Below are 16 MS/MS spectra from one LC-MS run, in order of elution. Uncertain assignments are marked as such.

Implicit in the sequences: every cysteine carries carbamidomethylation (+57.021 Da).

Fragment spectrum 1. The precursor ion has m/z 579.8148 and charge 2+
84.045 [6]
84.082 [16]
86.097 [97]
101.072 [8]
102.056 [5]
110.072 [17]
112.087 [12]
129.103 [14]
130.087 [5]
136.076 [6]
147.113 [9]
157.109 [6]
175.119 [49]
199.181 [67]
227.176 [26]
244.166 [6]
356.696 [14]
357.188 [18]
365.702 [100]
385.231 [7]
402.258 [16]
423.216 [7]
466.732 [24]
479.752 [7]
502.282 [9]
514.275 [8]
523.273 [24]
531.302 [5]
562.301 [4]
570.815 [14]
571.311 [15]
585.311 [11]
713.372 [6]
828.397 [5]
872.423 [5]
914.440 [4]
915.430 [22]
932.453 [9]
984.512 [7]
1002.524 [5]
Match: LLSDQAEARR, 0.99
Modified residues: none | Formula: C47H83N17O17 | Theoretical neutral mass: 1157.6153 Da | Share of listed intensity explained: 82% | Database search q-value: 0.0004 | Protein: Ribosomal protein L19 (RPL19, A0A671W369) | Species: Sparus aurata
Peak labels:
84.045 [6] E-H2O immonium
84.082 [16] ?
86.097 [97] L/I immonium
101.072 [8] Q immonium
102.056 [5] E immonium
110.072 [17] ?
112.087 [12] R-NH3 immonium
129.103 [14] ?
130.087 [5] ?
136.076 [6] ?
147.113 [9] ?
157.109 [6] y1-H2O
175.119 [49] y1
199.181 [67] a2
227.176 [26] b2
244.166 [6] ?
356.696 [14] y6-H2O²⁺
357.188 [18] y6-NH3²⁺
365.702 [100] y6²⁺
385.231 [7] y3-NH3
402.258 [16] y3
423.216 [7] y7²⁺
466.732 [24] y8²⁺
479.752 [7] ?
502.282 [9] ?
514.275 [8] y4-NH3
523.273 [24] y9²⁺
531.302 [5] y4
562.301 [4] ?
570.815 [14] p-H2O²⁺
571.311 [15] ?
585.311 [11] y5-NH3
713.372 [6] y6-NH3
828.397 [5] ?
872.423 [5] ?
914.440 [4] y8-H2O
915.430 [22] y8-NH3
932.453 [9] y8
984.512 [7] b9
1002.524 [5] ?

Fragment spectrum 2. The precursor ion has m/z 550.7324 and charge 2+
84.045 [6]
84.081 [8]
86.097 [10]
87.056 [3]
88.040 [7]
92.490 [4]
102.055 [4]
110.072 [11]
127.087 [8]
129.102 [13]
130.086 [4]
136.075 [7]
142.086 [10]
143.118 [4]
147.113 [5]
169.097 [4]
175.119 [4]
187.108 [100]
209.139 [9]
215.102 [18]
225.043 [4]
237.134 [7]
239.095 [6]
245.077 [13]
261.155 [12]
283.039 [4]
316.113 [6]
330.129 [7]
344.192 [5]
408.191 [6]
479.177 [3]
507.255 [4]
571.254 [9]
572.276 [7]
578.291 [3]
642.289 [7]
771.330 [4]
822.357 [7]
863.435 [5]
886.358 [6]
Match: DVDEAYM[Oxidation]NK, 0.99
Modified residues: oxidation on M7 | Formula: C45H69N11O19S | Theoretical neutral mass: 1099.4492 Da | Share of listed intensity explained: 73% | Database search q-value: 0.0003
Peak labels:
84.045 [6] E-H2O immonium
84.081 [8] K-NH3 immonium
86.097 [10] ?
87.056 [3] N immonium
88.040 [7] a1
92.490 [4] ?
102.055 [4] E immonium
110.072 [11] ?
127.087 [8] ?
129.102 [13] y1-H2O
130.086 [4] y1-NH3
136.075 [7] Y immonium
142.086 [10] ?
143.118 [4] ?
147.113 [5] y1
169.097 [4] ?
175.119 [4] ?
187.108 [100] a2
209.139 [9] ?
215.102 [18] b2
225.043 [4] ?
237.134 [7] ?
239.095 [6] ?
245.077 [13] int. DE
261.155 [12] y2
283.039 [4] ?
316.113 [6] int. DEA
330.129 [7] b3
344.192 [5] y3-CH4SO
408.191 [6] y3
479.177 [3] int. DEAY
507.255 [4] y4-CH4SO
571.254 [9] y4
572.276 [7] ?
578.291 [3] y5-CH4SO
642.289 [7] y5
771.330 [4] y6
822.357 [7] y7-CH4SO
863.435 [5] ?
886.358 [6] y7

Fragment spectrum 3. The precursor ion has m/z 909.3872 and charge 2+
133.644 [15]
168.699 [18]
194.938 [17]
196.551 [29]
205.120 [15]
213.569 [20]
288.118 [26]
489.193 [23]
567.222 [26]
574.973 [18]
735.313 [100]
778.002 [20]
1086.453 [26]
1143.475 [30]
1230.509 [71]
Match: NSSEAVSGSYTPACEMK, 0.90
Modified residues: only the fixed ones | Formula: C73H116N20O30S2 | Theoretical neutral mass: 1816.7608 Da | Share of listed intensity explained: 67% | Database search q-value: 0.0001 | Protein: Solute carrier family 7 member 1 (SLC7A1, A0A671UK15) | Species: Sparus aurata
Peak labels:
133.644 [15] ?
168.699 [18] ?
194.938 [17] ?
196.551 [29] ?
205.120 [15] ?
213.569 [20] ?
288.118 [26] int. SEA
489.193 [23] b5
567.222 [26] y4
574.973 [18] ?
735.313 [100] y6
778.002 [20] ?
1086.453 [26] y9
1143.475 [30] y10
1230.509 [71] y11

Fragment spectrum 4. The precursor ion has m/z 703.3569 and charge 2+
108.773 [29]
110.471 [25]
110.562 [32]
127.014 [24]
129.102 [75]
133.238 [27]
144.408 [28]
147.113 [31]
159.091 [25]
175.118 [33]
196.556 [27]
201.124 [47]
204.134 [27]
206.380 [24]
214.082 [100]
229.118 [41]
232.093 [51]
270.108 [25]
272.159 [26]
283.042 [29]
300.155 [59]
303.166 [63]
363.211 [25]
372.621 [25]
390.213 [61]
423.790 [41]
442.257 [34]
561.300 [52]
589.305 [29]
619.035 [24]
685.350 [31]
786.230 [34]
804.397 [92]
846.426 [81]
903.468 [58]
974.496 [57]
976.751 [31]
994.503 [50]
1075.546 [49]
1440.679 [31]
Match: SSGVTAVSQQAWGK, 0.99
Modified residues: none | Formula: C60H96N18O21 | Theoretical neutral mass: 1404.6997 Da | Share of listed intensity explained: 41% | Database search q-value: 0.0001 | Protein: Transmembrane protein 214 (TMEM214, A0A671U0S2) | Species: Sparus aurata
Peak labels:
108.773 [29] ?
110.471 [25] ?
110.562 [32] ?
127.014 [24] ?
129.102 [75] y1-H2O
133.238 [27] ?
144.408 [28] ?
147.113 [31] y1
159.091 [25] W immonium
175.118 [33] ?
196.556 [27] ?
201.124 [47] ?
204.134 [27] y2
206.380 [24] ?
214.082 [100] b3-H2O
229.118 [41] ?
232.093 [51] b3
270.108 [25] ?
272.159 [26] int. VTA
283.042 [29] ?
300.155 [59] ?
303.166 [63] ?
363.211 [25] ?
372.621 [25] ?
390.213 [61] y3
423.790 [41] ?
442.257 [34] ?
561.300 [52] ?
589.305 [29] y5
619.035 [24] ?
685.350 [31] ?
786.230 [34] ?
804.397 [92] y7
846.426 [81] ?
903.468 [58] y8
974.496 [57] y9
976.751 [31] ?
994.503 [50] ?
1075.546 [49] y10
1440.679 [31] ?

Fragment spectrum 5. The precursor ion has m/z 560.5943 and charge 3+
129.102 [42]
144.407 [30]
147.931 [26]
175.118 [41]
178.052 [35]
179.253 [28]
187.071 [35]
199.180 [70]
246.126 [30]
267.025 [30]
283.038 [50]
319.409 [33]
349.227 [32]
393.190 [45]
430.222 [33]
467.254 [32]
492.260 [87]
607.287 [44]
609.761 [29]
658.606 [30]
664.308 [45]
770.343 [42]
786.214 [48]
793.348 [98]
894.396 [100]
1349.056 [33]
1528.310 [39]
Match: CLRPCTVDADVMSR, 0.90
Modified residues: only the fixed ones | Formula: C66H114N22O23S3 | Theoretical neutral mass: 1678.7589 Da | Share of listed intensity explained: 35% | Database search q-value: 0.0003
Peak labels:
129.102 [42] ?
144.407 [30] ?
147.931 [26] ?
175.118 [41] y1
178.052 [35] ?
179.253 [28] ?
187.071 [35] ?
199.180 [70] ?
246.126 [30] a2
267.025 [30] ?
283.038 [50] ?
319.409 [33] ?
349.227 [32] ?
393.190 [45] y3
430.222 [33] b3
467.254 [32] ?
492.260 [87] y4
607.287 [44] y5
609.761 [29] ?
658.606 [30] ?
664.308 [45] ?
770.343 [42] b6-H2O
786.214 [48] ?
793.348 [98] y7
894.396 [100] ?
1349.056 [33] ?
1528.310 [39] ?

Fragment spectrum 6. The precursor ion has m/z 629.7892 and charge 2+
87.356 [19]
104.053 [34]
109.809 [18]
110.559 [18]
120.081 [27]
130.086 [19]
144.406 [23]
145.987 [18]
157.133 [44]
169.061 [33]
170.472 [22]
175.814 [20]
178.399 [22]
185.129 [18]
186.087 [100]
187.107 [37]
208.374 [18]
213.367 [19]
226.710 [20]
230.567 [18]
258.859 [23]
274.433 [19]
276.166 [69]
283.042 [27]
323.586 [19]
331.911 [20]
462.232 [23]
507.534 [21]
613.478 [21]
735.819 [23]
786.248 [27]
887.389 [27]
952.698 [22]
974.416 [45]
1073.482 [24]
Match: GQECRSHTQR, 0.60; something else, 0.40
Peak labels:
87.356 [19] ?
104.053 [34] ?
109.809 [18] ?
110.559 [18] ?
120.081 [27] ?
130.086 [19] ?
144.406 [23] ?
145.987 [18] ?
157.133 [44] ?
169.061 [33] b2-NH3
170.472 [22] ?
175.814 [20] ?
178.399 [22] ?
185.129 [18] ?
186.087 [100] b2
187.107 [37] ?
208.374 [18] ?
213.367 [19] ?
226.710 [20] ?
230.567 [18] ?
258.859 [23] ?
274.433 [19] ?
276.166 [69] ?
283.042 [27] ?
323.586 [19] ?
331.911 [20] ?
462.232 [23] ?
507.534 [21] ?
613.478 [21] ?
735.819 [23] ?
786.248 [27] ?
887.389 [27] ?
952.698 [22] ?
974.416 [45] ?
1073.482 [24] y8

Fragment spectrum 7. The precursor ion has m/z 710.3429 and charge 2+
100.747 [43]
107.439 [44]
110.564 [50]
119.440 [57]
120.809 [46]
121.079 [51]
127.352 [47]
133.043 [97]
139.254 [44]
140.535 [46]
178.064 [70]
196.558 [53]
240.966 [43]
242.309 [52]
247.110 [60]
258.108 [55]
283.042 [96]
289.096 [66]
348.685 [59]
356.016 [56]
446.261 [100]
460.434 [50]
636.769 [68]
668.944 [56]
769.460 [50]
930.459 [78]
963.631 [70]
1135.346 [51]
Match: CQQEIDTVLEGK, 0.60; something else, 0.40
Peak labels:
100.747 [43] ?
107.439 [44] ?
110.564 [50] ?
119.440 [57] ?
120.809 [46] ?
121.079 [51] ?
127.352 [47] ?
133.043 [97] a1
139.254 [44] ?
140.535 [46] ?
178.064 [70] ?
196.558 [53] ?
240.966 [43] ?
242.309 [52] ?
247.110 [60] ?
258.108 [55] ?
283.042 [96] ?
289.096 [66] b2
348.685 [59] ?
356.016 [56] ?
446.261 [100] y4
460.434 [50] ?
636.769 [68] ?
668.944 [56] ?
769.460 [50] ?
930.459 [78] ?
963.631 [70] ?
1135.346 [51] ?

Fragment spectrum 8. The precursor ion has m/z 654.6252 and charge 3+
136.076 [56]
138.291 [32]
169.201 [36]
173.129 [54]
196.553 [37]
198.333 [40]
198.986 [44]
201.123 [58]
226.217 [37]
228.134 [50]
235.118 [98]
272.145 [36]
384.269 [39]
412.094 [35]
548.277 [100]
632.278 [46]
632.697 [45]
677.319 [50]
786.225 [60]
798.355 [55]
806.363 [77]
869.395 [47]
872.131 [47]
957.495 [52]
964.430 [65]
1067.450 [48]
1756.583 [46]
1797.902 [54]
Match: HPWTEFAESAEEGNTTR, 0.90
Modified residues: none | Formula: C84H120N24O31 | Theoretical neutral mass: 1960.8551 Da | Share of listed intensity explained: 37% | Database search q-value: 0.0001 | Protein: Beta-ureidopropionase (UPB1, A0A671XIF1) | Species: Sparus aurata
Peak labels:
136.076 [56] ?
138.291 [32] ?
169.201 [36] ?
173.129 [54] ?
196.553 [37] ?
198.333 [40] ?
198.986 [44] ?
201.123 [58] ?
226.217 [37] ?
228.134 [50] ?
235.118 [98] b2
272.145 [36] ?
384.269 [39] ?
412.094 [35] ?
548.277 [100] y5
632.278 [46] ?
632.697 [45] ?
677.319 [50] y6
786.225 [60] ?
798.355 [55] b6
806.363 [77] y7
869.395 [47] b7
872.131 [47] ?
957.495 [52] ?
964.430 [65] y9
1067.450 [48] b9-H2O
1756.583 [46] ?
1797.902 [54] ?

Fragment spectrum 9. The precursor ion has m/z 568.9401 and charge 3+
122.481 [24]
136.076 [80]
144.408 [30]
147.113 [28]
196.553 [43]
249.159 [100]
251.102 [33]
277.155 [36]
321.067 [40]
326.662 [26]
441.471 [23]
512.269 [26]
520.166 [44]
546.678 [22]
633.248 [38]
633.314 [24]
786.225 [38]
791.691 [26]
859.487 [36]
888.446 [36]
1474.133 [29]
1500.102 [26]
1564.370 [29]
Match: CCAQLALGNDNEVLK, 0.90
Modified residues: only the fixed ones | Formula: C69H117N21O25S2 | Theoretical neutral mass: 1703.7971 Da | Share of listed intensity explained: 22% | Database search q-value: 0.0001 | Protein: Aspartate aminotransferase (GOT2, A0A671UCE4) | Species: Sparus aurata
Peak labels:
122.481 [24] ?
136.076 [80] ?
144.408 [30] ?
147.113 [28] y1
196.553 [43] ?
249.159 [100] ?
251.102 [33] ?
277.155 [36] ?
321.067 [40] b2
326.662 [26] ?
441.471 [23] ?
512.269 [26] ?
520.166 [44] b4
546.678 [22] ?
633.248 [38] b5
633.314 [24] ?
786.225 [38] ?
791.691 [26] ?
859.487 [36] ?
888.446 [36] y8
1474.133 [29] ?
1500.102 [26] ?
1564.370 [29] ?

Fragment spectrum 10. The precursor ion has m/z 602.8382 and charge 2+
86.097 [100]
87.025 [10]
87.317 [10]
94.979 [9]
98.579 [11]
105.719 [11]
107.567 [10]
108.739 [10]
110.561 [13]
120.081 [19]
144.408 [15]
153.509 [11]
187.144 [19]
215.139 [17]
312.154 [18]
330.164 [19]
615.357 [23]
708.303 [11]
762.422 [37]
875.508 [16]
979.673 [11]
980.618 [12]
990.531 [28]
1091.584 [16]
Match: ITDLFVNVQR, 0.99
Modified residues: none | Formula: C54H89N15O16 | Theoretical neutral mass: 1203.6612 Da | Share of listed intensity explained: 69% | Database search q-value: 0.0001 | Protein: UDP-glucuronosyltransferase (UGT1A1, A0A671XNX3) | Species: Sparus aurata
Peak labels:
86.097 [100] L/I immonium
87.025 [10] ?
87.317 [10] ?
94.979 [9] ?
98.579 [11] ?
105.719 [11] ?
107.567 [10] ?
108.739 [10] ?
110.561 [13] ?
120.081 [19] F immonium
144.408 [15] ?
153.509 [11] ?
187.144 [19] a2
215.139 [17] b2
312.154 [18] b3-H2O
330.164 [19] b3
615.357 [23] y5
708.303 [11] ?
762.422 [37] y6
875.508 [16] y7
979.673 [11] ?
980.618 [12] ?
990.531 [28] y8
1091.584 [16] y9

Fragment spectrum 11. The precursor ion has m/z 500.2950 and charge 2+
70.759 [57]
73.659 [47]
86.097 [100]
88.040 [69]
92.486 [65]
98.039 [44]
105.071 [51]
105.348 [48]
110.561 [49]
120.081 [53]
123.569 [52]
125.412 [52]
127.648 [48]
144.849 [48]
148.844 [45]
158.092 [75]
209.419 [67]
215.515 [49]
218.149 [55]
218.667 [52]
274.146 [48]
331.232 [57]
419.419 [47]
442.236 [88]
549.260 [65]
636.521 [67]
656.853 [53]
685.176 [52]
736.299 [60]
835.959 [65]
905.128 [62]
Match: SLDGPAKLAK, 0.60; something else, 0.40
Peak labels:
70.759 [57] ?
73.659 [47] ?
86.097 [100] L/I immonium
88.040 [69] D immonium
92.486 [65] ?
98.039 [44] ?
105.071 [51] ?
105.348 [48] ?
110.561 [49] ?
120.081 [53] ?
123.569 [52] ?
125.412 [52] ?
127.648 [48] ?
144.849 [48] ?
148.844 [45] ?
158.092 [75] ?
209.419 [67] ?
215.515 [49] ?
218.149 [55] y2
218.667 [52] ?
274.146 [48] ?
331.232 [57] y3
419.419 [47] ?
442.236 [88] ?
549.260 [65] ?
636.521 [67] ?
656.853 [53] ?
685.176 [52] ?
736.299 [60] ?
835.959 [65] ?
905.128 [62] ?

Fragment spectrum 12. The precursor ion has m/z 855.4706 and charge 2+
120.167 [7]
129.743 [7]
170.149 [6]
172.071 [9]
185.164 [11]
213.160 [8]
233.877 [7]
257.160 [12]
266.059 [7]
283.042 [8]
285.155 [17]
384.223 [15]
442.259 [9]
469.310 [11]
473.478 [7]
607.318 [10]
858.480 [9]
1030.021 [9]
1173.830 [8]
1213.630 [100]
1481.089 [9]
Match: IVNGIPGNSPWTVSLR, 0.90
Modified residues: none | Formula: C77H124N22O22 | Theoretical neutral mass: 1708.9261 Da | Share of listed intensity explained: 63% | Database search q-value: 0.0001 | Protein: Macrophage stimulating 1 (MST1, A0A671WGA4) | Species: Sparus aurata
Peak labels:
120.167 [7] ?
129.743 [7] ?
170.149 [6] ?
172.071 [9] int. NG
185.164 [11] a2
213.160 [8] b2
233.877 [7] ?
257.160 [12] ?
266.059 [7] ?
283.042 [8] ?
285.155 [17] int. NGI
384.223 [15] b4
442.259 [9] ?
469.310 [11] ?
473.478 [7] ?
607.318 [10] y11²⁺
858.480 [9] y7
1030.021 [9] ?
1173.830 [8] ?
1213.630 [100] y11
1481.089 [9] ?

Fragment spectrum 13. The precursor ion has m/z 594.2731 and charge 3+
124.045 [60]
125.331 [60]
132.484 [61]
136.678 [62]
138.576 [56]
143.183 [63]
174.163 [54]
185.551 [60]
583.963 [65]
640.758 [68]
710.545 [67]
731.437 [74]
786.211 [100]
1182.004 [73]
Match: QMIKCEHCDRTFR, 0.60; something else, 0.40
Peak labels:
124.045 [60] ?
125.331 [60] ?
132.484 [61] ?
136.678 [62] ?
138.576 [56] ?
143.183 [63] ?
174.163 [54] ?
185.551 [60] ?
583.963 [65] ?
640.758 [68] y9²⁺
710.545 [67] ?
731.437 [74] ?
786.211 [100] ?
1182.004 [73] ?

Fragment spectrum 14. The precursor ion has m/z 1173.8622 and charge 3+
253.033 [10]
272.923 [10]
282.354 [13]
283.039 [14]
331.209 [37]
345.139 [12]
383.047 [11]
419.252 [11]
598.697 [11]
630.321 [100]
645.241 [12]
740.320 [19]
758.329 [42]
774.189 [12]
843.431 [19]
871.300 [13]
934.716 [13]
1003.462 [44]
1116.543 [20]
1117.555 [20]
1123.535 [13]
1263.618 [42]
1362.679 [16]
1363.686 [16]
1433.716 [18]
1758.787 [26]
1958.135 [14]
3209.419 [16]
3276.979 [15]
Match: GGGESEQIPCPDSANSQSDGLAVFICNVPSDGVR, 0.90
Modified residues: only the fixed ones | Formula: C144H227N43O56S2 | Theoretical neutral mass: 3518.5678 Da | Share of listed intensity explained: 67% | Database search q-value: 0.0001 | Protein: Complement component 5 (c5, A0A671TKG8) | Species: Sparus aurata
Peak labels:
253.033 [10] ?
272.923 [10] ?
282.354 [13] ?
283.039 [14] ?
331.209 [37] y3
345.139 [12] int. SEQ
383.047 [11] ?
419.252 [11] ?
598.697 [11] ?
630.321 [100] y6
645.241 [12] b7
740.320 [19] b8-H2O
758.329 [42] b8
774.189 [12] ?
843.431 [19] y8
871.300 [13] ?
934.716 [13] ?
1003.462 [44] y9
1116.543 [20] y10
1117.555 [20] y10 iso1
1123.535 [13] ?
1263.618 [42] y11
1362.679 [16] y12
1363.686 [16] y12 iso1
1433.716 [18] y13
1758.787 [26] ?
1958.135 [14] ?
3209.419 [16] ?
3276.979 [15] ?

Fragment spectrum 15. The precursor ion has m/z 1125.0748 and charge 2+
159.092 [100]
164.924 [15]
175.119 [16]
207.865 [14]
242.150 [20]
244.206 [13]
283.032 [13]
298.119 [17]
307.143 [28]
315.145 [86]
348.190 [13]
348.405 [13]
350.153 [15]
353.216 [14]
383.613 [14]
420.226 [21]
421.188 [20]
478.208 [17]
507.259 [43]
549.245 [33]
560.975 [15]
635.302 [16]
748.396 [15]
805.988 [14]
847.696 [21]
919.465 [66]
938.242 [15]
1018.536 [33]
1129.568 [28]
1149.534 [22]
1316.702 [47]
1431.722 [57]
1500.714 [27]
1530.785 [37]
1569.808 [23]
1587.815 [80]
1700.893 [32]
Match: AYWQIGVDGLQVGNQLSLCK, 0.99
Modified residues: only the fixed ones | Formula: C100H157N27O30S | Theoretical neutral mass: 2248.1310 Da | Share of listed intensity explained: 73% | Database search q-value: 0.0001 | Protein: Cathepsin D-like (napsa, A0A671WI31) | Species: Sparus aurata
Peak labels:
159.092 [100] W immonium
164.924 [15] ?
175.119 [16] ?
207.865 [14] ?
242.150 [20] int. QI
244.206 [13] ?
283.032 [13] ?
298.119 [17] ?
307.143 [28] y2
315.145 [86] int. WQ
348.190 [13] ?
348.405 [13] ?
350.153 [15] ?
353.216 [14] ?
383.613 [14] ?
420.226 [21] y3
421.188 [20] b3
478.208 [17] int. YWQ
507.259 [43] y4
549.245 [33] b4
560.975 [15] ?
635.302 [16] ?
748.396 [15] y6
805.988 [14] ?
847.696 [21] ?
919.465 [66] y8
938.242 [15] ?
1018.536 [33] y9
1129.568 [28] y10-NH3
1149.534 [22] ?
1316.702 [47] y12
1431.722 [57] y13
1500.714 [27] ?
1530.785 [37] y14
1569.808 [23] y15-H2O
1587.815 [80] y15
1700.893 [32] y16

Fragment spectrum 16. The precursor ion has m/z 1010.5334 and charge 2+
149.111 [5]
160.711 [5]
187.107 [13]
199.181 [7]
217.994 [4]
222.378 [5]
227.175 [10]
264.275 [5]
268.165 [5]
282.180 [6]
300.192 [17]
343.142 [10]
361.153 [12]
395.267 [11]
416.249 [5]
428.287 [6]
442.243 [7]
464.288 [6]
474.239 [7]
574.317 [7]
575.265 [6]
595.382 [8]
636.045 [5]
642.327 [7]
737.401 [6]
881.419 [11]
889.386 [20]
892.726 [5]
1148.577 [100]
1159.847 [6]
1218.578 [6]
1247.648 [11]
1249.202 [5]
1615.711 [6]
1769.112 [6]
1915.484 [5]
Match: SVILCSLVPGIFCAGADLK, 0.90
Modified residues: only the fixed ones | Formula: C90H150N22O26S2 | Theoretical neutral mass: 2019.0533 Da | Share of listed intensity explained: 65% | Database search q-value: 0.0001 | Protein: AU RNA binding protein/enoyl-CoA hydratase (AUH, A0A671Y2S1) | Species: Sparus aurata
Peak labels:
149.111 [5] ?
160.711 [5] ?
187.107 [13] b2
199.181 [7] int. IL-CO
217.994 [4] ?
222.378 [5] ?
227.175 [10] int. IL
264.275 [5] ?
268.165 [5] int. PGI
282.180 [6] b3-H2O
300.192 [17] b3
343.142 [10] int. LCS-H2O
361.153 [12] int. LCS
395.267 [11] b4-H2O
416.249 [5] ?
428.287 [6] ?
442.243 [7] ?
464.288 [6] ?
474.239 [7] int. ILCS
574.317 [7] y6
575.265 [6] int. PGIFC
595.382 [8] ?
636.045 [5] ?
642.327 [7] b6-H2O
737.401 [6] ?
881.419 [11] y8
889.386 [20] ?
892.726 [5] ?
1148.577 [100] y11
1159.847 [6] ?
1218.578 [6] ?
1247.648 [11] y12
1249.202 [5] ?
1615.711 [6] ?
1769.112 [6] ?
1915.484 [5] ?

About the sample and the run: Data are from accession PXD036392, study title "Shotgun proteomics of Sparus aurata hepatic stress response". Sampled organism(s): Sparus aurata. Experimental condition: material: liver; trial: net handling; time: 45 days. Protein digestion was performed with trypsin. The peptides were measured on Q Exactive.